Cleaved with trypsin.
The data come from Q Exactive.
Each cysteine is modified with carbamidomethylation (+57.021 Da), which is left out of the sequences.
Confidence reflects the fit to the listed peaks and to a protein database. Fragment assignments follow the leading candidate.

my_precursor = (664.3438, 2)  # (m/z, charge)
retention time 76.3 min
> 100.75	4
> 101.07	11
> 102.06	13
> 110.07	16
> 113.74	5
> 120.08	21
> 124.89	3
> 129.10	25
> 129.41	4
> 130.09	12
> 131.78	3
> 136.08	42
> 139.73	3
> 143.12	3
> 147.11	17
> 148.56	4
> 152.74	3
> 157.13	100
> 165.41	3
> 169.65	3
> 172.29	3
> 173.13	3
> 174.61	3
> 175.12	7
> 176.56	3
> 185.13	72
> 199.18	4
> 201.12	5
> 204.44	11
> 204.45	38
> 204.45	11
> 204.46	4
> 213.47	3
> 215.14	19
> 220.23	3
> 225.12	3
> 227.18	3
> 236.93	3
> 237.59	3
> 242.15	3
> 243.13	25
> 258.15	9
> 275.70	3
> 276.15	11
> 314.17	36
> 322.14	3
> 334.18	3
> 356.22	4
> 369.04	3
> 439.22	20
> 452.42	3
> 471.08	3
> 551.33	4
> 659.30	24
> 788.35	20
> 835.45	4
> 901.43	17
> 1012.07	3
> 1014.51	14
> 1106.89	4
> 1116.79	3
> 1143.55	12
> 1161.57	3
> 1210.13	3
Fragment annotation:
147.11  y1 +K
276.15  y2 +E
439.22  y3 +Y
659.30  y5 +GY
788.35  y6 +E
901.43  y7 +L
1014.51  y8 +L
1143.55  y9 +E
185.13  b2 +AL
314.17  b3 +E
129.10  y1-18
130.09  y1-17
258.15  y2-18
157.13  a2
199.18  LL-28 internal
215.14  LE-28 internal
225.12  LE-18 internal
227.18  LL internal
243.13  LE internal
356.22  LEL internal
102.06  imm(E)
136.08  imm(Y)
Potential peptides:
* ALELLEGYYEK (0.99)
Calculated monoisotopic mass: 1326.6707 Da
Bonds covered: 8 of 10
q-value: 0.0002
Observed mass: 1326.673 Da